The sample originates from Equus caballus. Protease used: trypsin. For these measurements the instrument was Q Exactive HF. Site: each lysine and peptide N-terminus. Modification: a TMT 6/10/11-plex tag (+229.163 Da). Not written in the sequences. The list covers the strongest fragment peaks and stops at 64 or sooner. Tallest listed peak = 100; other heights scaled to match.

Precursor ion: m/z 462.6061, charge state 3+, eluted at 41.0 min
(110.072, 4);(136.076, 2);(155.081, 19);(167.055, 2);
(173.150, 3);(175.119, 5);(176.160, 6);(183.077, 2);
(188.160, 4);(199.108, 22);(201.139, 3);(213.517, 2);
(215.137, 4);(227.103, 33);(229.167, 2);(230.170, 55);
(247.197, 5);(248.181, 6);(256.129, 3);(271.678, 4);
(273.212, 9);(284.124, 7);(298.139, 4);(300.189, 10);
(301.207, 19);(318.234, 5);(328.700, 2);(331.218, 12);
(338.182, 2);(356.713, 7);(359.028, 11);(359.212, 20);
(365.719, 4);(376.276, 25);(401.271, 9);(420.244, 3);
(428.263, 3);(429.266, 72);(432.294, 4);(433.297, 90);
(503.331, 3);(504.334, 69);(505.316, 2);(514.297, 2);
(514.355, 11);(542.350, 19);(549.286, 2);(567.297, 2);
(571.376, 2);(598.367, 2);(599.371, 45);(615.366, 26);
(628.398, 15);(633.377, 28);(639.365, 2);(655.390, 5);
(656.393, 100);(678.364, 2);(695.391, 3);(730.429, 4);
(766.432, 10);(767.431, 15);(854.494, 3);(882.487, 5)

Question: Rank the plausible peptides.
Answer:
* AQLGGPEAGK 99%

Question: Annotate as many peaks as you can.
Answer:
376.276 y1 +K
433.297 y2 +G
504.334 y3 +A
633.377 y4 +E
730.429 y5 +P
365.719 y5^2
301.207 b1 +A
429.266 b2 +Q
542.350 b3 +L
599.371 b4 +G
656.393 b5 +G
882.487 b7 +PE
615.366 y4-H2O
356.713 y5-H2O^2
639.365 b5-NH3
273.212 a1
401.271 a2
514.355 a3
571.376 a4
628.398 a5
854.494 a7
155.081 int(GP)
199.108 int(PE-CO)
227.103 int(PE)
284.124 int(GPE)
298.139 int(PEA)
230.170 intact tag

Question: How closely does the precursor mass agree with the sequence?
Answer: Calculated m/z 462.6099 implies an error of -8.3 ppm.